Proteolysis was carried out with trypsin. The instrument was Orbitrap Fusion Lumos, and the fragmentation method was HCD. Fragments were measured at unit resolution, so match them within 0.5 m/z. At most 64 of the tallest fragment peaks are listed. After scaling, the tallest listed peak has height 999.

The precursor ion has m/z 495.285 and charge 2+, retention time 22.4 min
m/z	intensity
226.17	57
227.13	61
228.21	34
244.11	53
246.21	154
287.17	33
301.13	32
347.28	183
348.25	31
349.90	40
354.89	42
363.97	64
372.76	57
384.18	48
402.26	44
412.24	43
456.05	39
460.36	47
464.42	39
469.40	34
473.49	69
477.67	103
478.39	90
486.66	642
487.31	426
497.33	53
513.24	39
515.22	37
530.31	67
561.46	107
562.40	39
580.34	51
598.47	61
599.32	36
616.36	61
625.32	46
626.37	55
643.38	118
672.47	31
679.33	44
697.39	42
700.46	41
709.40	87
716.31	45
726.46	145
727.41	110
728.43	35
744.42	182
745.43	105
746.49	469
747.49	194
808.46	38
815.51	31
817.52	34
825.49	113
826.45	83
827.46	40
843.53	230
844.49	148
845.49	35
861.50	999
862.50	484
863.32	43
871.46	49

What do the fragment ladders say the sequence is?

With a charge of 2+, the precursor at m/z 495.285 amounts to 988.555 Da as a neutral molecule.

y series, read from the C-terminus, beginning at water plus a proton (19.018):
y2 246.21: +227.19 = a gap that may be A + R, or K/Q + V, or L/I + N (this step gives no order)
y3 347.28: +101.07 = T
y4 460.36: +113.08 = L/I
y5 561.46: +101.10 = T
y7 746.49: +185.03 = a gap that may be A + N, or G + K/Q (this step gives no order)
y8 861.50: +115.01 = D
Step from the last y ion to MH+: 128.06 = K/Q

b series, read from the N-terminus, beginning at a proton (1.007):
b2 244.11: +243.10 = a gap that may be D + K/Q, or E + N, or G + W, or R + S (this step gives no order)
b3 301.13: +57.02 = G
b5 530.31: +229.18 = a gap that may be D + N, or K/Q + T (this step gives no order)
b6 643.38: +113.07 = L/I
b7 744.42: +101.04 = T
b8 843.53: +99.11 = V
Difference between MH+ less water and the last b ion: 128.02 = K/Q

Across the two ladders, b 301.13 to the complement of y 561.46: 127.98 = K/Q

For the matched peptide, KDGQTLTVK, the calculated mass is 988.555 Da. The ladders do not distinguish L from I or K from Q.

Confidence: firm, 99%
Annotated peaks: 226.17 = b2-H2O+, 227.13 = b2-NH3+, 244.11 = b2+, 246.21 = y2+, 301.13 = b3+, 347.28 = y3+, 412.24 = b4-NH3+, 460.36 = y4+, 486.66 = p-H2O++, 513.24 = b5-NH3+, 530.31 = b5+, 561.46 = y5+, 562.40 = y5+ 13C, 625.32 = b6-H2O+, 626.37 = b6-NH3+, 643.38 = b6+, 672.47 = y6-NH3+, 726.46 = b7-H2O+, 744.42 = b7+, 745.43 = b7+ 13C, 746.49 = y7+, 747.49 = y7+ 13C, 815.51 = a8+, 825.49 = b8-H2O+, 843.53 = b8+, 861.50 = y8+, 862.50 = y8+ 13C